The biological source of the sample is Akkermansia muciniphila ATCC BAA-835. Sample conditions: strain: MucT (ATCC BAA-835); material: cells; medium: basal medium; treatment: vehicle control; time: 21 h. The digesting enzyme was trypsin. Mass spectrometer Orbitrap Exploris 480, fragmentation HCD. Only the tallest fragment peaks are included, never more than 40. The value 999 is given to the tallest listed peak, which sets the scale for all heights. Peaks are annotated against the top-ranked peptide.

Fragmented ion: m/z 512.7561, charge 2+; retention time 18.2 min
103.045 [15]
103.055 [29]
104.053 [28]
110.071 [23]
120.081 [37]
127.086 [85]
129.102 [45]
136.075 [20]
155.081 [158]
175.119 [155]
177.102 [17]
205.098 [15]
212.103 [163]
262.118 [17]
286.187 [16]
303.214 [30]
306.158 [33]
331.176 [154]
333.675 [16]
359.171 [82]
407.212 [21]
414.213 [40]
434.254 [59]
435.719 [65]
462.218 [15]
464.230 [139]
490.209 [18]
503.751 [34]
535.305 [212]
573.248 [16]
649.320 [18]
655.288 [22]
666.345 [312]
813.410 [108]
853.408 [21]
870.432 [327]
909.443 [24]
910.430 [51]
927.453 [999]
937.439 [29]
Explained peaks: 175.119 (y1 +R), 303.214 (y2 +K), 434.254 (y3 +M), 535.305 (y4 +T), 666.345 (y5 +M), 333.675 (y5++), 813.410 (y6 +F), 407.212 (y6++), 870.432 (y7 +G), 435.719 (y7++), 927.453 (y8 +G), 464.230 (y8++), 155.081 (b2 +PG), 212.103 (b3 +G), 359.171 (b4 +F), 490.209 (b5 +M), 286.187 (y2-NH3), 649.320 (y5-NH3), 853.408 (y7-NH3), 909.443 (y8-H2O), 910.430 (y8-NH3), 573.248 (b6-H2O), 127.086 (a2), 331.176 (a4), 462.218 (a5), 503.751 (parent-H2O++), 177.102 (internal GF-CO), 205.098 (internal GF), 262.118 (internal GGF), 104.053 (imm. M), 120.081 (imm. F)
ID: PGGFMTMKR
Confidence in the match: very strong
Modifications: none; Calculated mass: 1023.4994 Da; Explained intensity: 93%; Bond coverage: 8 of 8; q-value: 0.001; Measured neutral mass: 1023.498 Da